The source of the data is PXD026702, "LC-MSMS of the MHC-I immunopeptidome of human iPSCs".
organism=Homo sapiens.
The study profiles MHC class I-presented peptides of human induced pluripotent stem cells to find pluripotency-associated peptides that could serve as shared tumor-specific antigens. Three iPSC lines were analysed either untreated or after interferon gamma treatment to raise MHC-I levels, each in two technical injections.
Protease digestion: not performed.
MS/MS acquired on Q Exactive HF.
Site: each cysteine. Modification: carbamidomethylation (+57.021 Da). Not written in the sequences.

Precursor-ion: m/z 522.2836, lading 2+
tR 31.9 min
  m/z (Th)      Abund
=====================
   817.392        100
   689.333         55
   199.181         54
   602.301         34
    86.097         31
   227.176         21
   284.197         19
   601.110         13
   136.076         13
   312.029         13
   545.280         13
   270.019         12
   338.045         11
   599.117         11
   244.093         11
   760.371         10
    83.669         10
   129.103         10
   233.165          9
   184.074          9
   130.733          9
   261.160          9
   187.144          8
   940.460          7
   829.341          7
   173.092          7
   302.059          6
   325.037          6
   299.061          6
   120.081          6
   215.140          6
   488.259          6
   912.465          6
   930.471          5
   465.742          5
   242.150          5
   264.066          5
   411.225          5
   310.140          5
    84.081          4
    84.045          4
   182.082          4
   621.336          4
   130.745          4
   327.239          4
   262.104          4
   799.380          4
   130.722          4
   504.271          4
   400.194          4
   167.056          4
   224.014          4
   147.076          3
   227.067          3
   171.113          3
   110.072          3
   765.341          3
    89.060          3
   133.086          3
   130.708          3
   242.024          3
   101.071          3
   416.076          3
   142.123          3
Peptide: LLGASGGGGGARA (99%)
Modifications: none
Chemical formula: C42H74N16O15
Error: +0.7 ppm
Intensity explained: 56%
Bond coverage: 7 of 12
Neutral mass: 1042.553 Da
Labelled peaks: immonium L/I = 86.097; internal LG = 171.113; a_2+ = 199.181; b_2+ = 227.176; internal LGA = 242.150; b_3+ = 284.197; y_11-H2O++ = 400.194; y_12++ = 465.742; y_6+ = 488.259; y_7+ = 545.280; y_8+ = 602.301; y_9+ = 689.333; y_10+ = 760.371; y_11-H2O+ = 799.380; y_11+ = 817.392; y_12-H2O+ = 912.465; y_12+ = 930.471